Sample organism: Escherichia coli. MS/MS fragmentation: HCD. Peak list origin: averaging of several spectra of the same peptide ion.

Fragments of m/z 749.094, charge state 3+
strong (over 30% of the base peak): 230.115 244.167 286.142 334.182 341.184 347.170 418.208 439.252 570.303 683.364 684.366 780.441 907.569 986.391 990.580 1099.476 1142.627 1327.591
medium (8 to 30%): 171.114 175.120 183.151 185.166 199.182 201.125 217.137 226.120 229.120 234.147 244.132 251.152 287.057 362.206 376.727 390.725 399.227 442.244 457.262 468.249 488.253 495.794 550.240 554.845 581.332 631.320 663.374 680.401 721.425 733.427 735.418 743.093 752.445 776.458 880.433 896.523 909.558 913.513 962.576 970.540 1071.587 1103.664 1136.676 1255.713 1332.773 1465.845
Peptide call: LRGDQPLPIIATGHLTTVGASK - 99%
Formula: C99H169N29O30 | Intensity explained: 40% | Cleavages seen: 14 of 21 | Protein: Nuclease SbcCD subunit D (sbcD, P0AG76) | Residues whose order the peaks leave open: L1-D4, T16-V18, G19-A20, S21-K22
Assignments:
230.115,int. ATG
234.147,y2
334.182,b6²⁺
362.206,y4
390.725,b7²⁺
439.252,b8²⁺
442.244,b4
457.262,y9²⁺
495.794,b9²⁺
570.303,b5
663.374,y7
733.427,y15²⁺
735.418,b14²⁺
743.093,prec-H2O³⁺
752.445,a7
776.458,y8
780.441,b7
913.513,y9
962.576,a9
970.540,y10
990.580,b9
1071.587,y11
1103.664,b10
1142.627,y12
1255.713,y13
1332.773,b13
1465.845,y15